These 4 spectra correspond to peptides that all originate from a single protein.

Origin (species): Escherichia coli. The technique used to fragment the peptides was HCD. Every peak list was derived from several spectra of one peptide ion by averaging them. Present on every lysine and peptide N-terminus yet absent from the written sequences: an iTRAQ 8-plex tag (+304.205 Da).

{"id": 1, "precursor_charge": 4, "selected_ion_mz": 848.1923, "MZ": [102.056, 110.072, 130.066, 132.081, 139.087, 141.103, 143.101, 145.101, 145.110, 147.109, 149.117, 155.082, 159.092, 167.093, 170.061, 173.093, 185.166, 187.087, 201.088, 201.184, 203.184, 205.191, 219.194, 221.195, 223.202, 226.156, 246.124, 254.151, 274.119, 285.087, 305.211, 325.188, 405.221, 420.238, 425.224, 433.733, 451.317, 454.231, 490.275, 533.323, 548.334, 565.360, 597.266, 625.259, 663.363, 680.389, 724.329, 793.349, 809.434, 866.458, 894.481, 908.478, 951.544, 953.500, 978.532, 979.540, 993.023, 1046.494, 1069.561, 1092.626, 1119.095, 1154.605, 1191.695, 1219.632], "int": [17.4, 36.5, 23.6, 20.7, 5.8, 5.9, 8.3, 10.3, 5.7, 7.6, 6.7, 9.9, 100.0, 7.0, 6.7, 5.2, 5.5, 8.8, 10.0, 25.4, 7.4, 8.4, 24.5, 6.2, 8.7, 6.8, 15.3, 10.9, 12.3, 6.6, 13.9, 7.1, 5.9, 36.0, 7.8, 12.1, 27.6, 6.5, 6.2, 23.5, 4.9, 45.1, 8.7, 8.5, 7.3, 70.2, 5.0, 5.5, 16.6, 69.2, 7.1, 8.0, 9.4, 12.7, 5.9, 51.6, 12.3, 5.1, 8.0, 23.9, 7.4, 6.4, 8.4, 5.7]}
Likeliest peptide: DLFEGLLVSDLDGHPAPGVAESWDNK (almost certain, 99%)
Assignments: {"Imm-E": 102.056, "Imm-H": 110.072, "int PG": 155.082, "Imm-W": 159.092, "int AE-CO": 173.093, "int AE": 201.088, "int SW-CO": 246.124, "int PGV": 254.151, "int SW": 274.119, "tag ion": 305.211, "int APGV": 325.188, "b_1": 420.238, "y_4-NH3 2+": 425.224, "y_4 2+": 433.733, "y_1": 451.317, "int PGVAE": 454.231, "b_2": 533.323, "y_2-NH3": 548.334, "y_2": 565.360, "y_3-NH3": 663.363, "b_3": 680.389, "b_4": 809.434, "b_5": 866.458, "b_14 2+": 908.478, "a_6": 951.544, "y_5": 953.500, "b_6": 979.540, "b_18 2+": 1069.561, "b_7": 1092.626, "b_19 2+": 1119.095, "b_20 2+": 1154.605, "b_8": 1191.695}

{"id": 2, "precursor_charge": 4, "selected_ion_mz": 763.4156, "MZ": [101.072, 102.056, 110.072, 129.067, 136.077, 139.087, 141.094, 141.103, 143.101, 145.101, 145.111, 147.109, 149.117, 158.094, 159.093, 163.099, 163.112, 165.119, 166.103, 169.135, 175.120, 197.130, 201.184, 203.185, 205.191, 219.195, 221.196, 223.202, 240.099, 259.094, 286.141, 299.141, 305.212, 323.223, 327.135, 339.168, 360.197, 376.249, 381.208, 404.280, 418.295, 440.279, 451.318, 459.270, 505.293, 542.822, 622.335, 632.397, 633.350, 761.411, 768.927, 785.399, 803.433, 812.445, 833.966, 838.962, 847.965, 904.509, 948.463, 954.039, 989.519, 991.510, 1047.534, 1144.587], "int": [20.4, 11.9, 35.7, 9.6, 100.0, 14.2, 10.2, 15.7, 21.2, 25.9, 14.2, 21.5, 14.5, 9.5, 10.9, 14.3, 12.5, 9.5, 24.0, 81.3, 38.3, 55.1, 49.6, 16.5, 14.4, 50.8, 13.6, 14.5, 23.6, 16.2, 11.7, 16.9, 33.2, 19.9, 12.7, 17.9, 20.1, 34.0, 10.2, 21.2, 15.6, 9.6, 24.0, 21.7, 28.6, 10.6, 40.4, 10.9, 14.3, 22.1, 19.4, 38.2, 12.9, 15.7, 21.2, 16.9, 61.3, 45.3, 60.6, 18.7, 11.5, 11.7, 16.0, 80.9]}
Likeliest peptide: AEQQLDKDSAIVPVYYYVNAR (almost certain, 99%)
Assignments: {"Imm-Q": 101.072, "Imm-E": 102.056, "Imm-Y": 136.077, "y_1-NH3": 158.094, "int VP-CO": 169.135, "y_1": 175.120, "int VP": 197.130, "int YY-CO": 299.141, "tag ion": 305.212, "int YY": 327.135, "y_3": 360.197, "b_1": 376.249, "y_4": 459.270, "b_2": 505.293, "y_5": 622.335, "b_3": 633.350, "b_4": 761.411, "b_8 2+": 768.927, "y_6": 785.399, "b_9-H2O 2+": 803.433, "b_9 2+": 812.445, "b_10-H2O 2+": 838.962, "b_10 2+": 847.965, "b_11 2+": 904.509, "y_7": 948.463, "b_12 2+": 954.039, "b_6": 989.519, "y_8": 1047.534, "y_9": 1144.587}

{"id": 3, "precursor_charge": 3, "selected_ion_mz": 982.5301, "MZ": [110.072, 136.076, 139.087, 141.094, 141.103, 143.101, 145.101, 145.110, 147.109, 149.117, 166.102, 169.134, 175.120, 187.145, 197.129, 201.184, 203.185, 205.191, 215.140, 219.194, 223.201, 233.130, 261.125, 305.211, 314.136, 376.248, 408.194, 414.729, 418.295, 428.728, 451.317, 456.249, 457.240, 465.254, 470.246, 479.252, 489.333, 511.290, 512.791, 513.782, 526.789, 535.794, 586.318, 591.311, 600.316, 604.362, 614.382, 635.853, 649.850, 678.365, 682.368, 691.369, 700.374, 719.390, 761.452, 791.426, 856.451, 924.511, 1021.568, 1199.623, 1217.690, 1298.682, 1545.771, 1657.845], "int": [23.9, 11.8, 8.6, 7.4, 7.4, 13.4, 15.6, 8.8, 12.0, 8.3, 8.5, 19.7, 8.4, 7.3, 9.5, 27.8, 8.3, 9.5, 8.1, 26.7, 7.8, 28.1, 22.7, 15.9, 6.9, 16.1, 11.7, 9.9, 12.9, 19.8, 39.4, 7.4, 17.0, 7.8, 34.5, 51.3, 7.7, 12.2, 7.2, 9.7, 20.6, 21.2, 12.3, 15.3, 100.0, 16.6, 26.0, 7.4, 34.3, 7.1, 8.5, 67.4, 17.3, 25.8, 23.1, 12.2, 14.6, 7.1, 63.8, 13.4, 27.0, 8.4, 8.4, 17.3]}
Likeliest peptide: AIDDHTLEVTLSEPVPYFYK (almost certain, 99%)
Assignments: {"Imm-H": 110.072, "Imm-Y": 136.076, "int PV-CO": 169.134, "int TL-CO": 187.145, "int PV": 197.129, "int TL": 215.140, "int PY-CO": 233.130, "int PY": 261.125, "tag ion": 305.211, "int SEP": 314.136, "b_1": 376.248, "int PYF": 408.194, "b_5 2+": 428.728, "y_1": 451.317, "int PVPY": 457.240, "b_6-H2O 2+": 470.246, "b_6 2+": 479.252, "b_2": 489.333, "y_5 2+": 511.290, "b_7-H2O 2+": 526.789, "b_7 2+": 535.794, "b_8-H2O 2+": 591.311, "b_8 2+": 600.316, "b_3": 604.362, "y_2": 614.382, "b_9 2+": 649.850, "b_10-H2O 2+": 691.369, "b_10 2+": 700.374, "b_4": 719.390, "y_3": 761.452, "b_12-H2O 2+": 791.426, "b_5": 856.451, "y_4": 924.511, "y_5": 1021.568, "b_8": 1199.623, "y_7": 1217.690, "b_9": 1298.682}

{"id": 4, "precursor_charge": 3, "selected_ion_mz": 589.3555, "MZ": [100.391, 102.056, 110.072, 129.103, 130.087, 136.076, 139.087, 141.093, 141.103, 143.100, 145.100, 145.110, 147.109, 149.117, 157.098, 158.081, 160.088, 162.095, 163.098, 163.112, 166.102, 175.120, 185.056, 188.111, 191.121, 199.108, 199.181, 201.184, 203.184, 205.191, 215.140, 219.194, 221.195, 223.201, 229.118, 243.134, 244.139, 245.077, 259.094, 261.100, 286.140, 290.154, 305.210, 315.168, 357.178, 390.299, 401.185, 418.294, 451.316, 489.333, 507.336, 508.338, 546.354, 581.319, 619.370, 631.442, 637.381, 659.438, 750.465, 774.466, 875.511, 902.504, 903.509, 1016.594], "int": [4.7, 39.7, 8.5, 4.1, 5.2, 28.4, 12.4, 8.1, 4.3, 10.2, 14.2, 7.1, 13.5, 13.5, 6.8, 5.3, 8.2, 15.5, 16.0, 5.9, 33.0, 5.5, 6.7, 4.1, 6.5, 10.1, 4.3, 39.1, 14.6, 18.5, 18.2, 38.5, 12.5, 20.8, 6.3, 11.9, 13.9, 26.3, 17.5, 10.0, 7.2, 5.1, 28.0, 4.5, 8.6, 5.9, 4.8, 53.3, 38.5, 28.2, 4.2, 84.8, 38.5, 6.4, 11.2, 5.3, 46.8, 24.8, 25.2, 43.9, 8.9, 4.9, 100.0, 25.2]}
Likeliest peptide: IAGIDEILEGK (almost certain, 99%)
Assignments: {"Imm-E": 102.056, "int EI-CO": 215.140, "int ID": 229.118, "int EI": 243.134, "int DE": 245.077, "int GID": 286.140, "tag ion": 305.210, "int AGID": 357.178, "a_1": 390.299, "b_1": 418.294, "y_1": 451.316, "b_2": 489.333, "y_2": 508.338, "b_3": 546.354, "y_3-H2O": 619.370, "a_4": 631.442, "y_3": 637.381, "b_4": 659.438, "y_4": 750.465, "b_5": 774.466, "a_6": 875.511, "b_6": 903.509, "b_7": 1016.594}

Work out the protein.
Periplasmic oligopeptide-binding protein OppA (oppA, P23843).

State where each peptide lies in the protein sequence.
DLFEGLLVSDLDGHPAPGVAESWDNK (68-93), IAGIDEILEGK (144-154), AIDDHTLEVTLSEPVPYFYK (164-183), AEQQLDKDSAIVPVYYYVNAR (495-515).

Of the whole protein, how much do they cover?
They account for 78 of the protein's 543 residues (14%).